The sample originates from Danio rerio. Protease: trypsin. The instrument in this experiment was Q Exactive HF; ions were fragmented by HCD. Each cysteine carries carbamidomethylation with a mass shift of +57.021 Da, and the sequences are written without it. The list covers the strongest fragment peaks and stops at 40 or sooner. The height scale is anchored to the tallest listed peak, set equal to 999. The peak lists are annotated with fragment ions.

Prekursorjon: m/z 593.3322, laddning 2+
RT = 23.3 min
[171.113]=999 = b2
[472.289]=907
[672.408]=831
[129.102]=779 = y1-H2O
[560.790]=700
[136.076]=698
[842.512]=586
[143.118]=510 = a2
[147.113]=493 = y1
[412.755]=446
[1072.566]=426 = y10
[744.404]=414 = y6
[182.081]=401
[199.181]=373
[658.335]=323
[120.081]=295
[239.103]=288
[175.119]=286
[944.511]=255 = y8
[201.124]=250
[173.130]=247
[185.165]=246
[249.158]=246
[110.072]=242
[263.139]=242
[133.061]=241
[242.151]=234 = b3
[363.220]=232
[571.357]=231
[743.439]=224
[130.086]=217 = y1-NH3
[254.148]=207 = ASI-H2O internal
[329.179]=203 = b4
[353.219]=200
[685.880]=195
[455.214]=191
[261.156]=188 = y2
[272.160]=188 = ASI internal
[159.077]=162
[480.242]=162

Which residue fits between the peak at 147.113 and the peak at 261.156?
The gap equals 114.043 and corresponds to asparagine (N), which has a residue mass of 114.043.

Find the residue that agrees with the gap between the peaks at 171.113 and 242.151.
The gap is 71.038, which matches alanine (A), residue mass 71.037.

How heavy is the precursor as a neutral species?
1184.650 Da, where the mass equals 2 times (m/z − 1.00728).

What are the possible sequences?
IGASIQNQLNK
Chance of being right: 0.99

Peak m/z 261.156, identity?
The peak at m/z 261.156 is assigned to y2, which represents the last 2 residues (NK), charge 1+.

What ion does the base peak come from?
That's b2 at m/z 171.113, in other words the first 2 residues (IG), charge 1+.

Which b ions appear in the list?
b2, b3 and b4.

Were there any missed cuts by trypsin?
No, none.